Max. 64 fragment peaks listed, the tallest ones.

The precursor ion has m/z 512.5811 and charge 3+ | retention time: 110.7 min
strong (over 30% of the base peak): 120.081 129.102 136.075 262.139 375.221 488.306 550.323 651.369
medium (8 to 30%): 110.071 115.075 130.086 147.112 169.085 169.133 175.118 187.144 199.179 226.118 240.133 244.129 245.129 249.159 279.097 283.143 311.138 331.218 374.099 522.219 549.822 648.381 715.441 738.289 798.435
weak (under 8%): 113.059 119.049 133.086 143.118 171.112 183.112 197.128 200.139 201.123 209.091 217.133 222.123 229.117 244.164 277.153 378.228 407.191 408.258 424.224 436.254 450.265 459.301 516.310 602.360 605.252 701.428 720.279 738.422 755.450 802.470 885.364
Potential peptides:
* DKYDTDFYILDK (confident)
Chemical formula: C71H102N14O24 | Bonds covered: 9 of 11 | Measured neutral mass: 1534.721 Da
Marked peaks: {"F immonium": 120.081, "y1-H2O": 129.102, "y1-NH3": 130.086, "Y immonium": 136.075, "y1": 147.112, "int LD-CO": 201.123, "b2-H2O": 226.118, "int LD": 229.117, "b2": 244.129, "int YI-CO": 249.159, "y2": 262.139, "int YI": 277.153, "int YD": 279.097, "int FY-CO": 283.143, "int FY": 311.138, "y3": 375.221, "b3": 407.191, "int FYI": 424.224, "y4": 488.306, "b4": 522.219, "b5-H2O": 605.252, "y5": 651.369, "b6-H2O": 720.279, "b6": 738.289, "y6": 798.435, "b7": 885.364}

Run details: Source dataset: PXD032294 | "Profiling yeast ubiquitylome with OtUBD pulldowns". The biological source of the sample is Saccharomyces cerevisiae. Yeast grown in YPD to mid-log phase and lysed by cryogrinding with NEM. Lysate was native or urea-denatured, then pulled down with OtUBD or control resin and eluted with glycine pH 2.5. Proteins were MMTS-alkylated, trypsin-digested and analysed by LC-MS/MS on a Q Exactive. Recorded for this sample: material: whole cell lysate, affinity pulldown eluate; medium: YPD; time: mid-exponential phase. The peptides come from proteins digested with trypsin. MS instrument: Q Exactive.